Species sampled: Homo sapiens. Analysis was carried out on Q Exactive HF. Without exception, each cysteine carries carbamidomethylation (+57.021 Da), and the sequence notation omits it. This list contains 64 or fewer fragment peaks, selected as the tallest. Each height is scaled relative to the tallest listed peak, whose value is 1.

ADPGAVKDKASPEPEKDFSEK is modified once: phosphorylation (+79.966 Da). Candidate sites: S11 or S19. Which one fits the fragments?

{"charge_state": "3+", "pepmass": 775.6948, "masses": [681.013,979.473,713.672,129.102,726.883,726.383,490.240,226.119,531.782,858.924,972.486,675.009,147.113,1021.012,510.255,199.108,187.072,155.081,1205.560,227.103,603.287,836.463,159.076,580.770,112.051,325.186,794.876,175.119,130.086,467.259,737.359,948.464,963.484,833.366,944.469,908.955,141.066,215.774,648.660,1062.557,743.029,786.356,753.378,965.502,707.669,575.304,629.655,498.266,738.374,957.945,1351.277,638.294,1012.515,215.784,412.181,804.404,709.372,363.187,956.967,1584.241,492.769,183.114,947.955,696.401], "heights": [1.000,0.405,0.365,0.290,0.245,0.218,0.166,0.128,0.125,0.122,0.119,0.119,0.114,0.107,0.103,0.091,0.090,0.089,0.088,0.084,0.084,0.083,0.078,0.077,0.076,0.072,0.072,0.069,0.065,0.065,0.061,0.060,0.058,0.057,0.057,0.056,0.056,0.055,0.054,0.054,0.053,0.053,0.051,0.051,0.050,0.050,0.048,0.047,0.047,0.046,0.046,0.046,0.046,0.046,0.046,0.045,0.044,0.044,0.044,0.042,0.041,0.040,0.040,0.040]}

The modification must be on S11, not on S19, to fit y8++ at 490.240, y4 at 510.255 and y8 at 979.473. The site of modification is S11; the peptide is ADPGAVKDKAS(+79.97)PEPEKDFSEK.

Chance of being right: 99%
What each peak is: 147.113 is y1, 363.187 is y3, 510.255 is y4, 753.378 is y6, 979.473 is y8, 490.240 is y8++, 1205.560 is y10, 603.287 is y10++, 786.356 is y13++, 713.672 is y19+++, 187.072 is b2, 412.181 is b5, 129.102 is y1-H2O, 130.086 is y1-NH3, 794.876 is y14-H3PO4++, 858.924 is y15-H3PO4++, 972.486 is y18-H3PO4++, 1021.012 is y19-H3PO4++, 159.076 is a2, 743.029 is prec-H3PO4+++, 226.119 is int PGA, 325.186 is int PGAV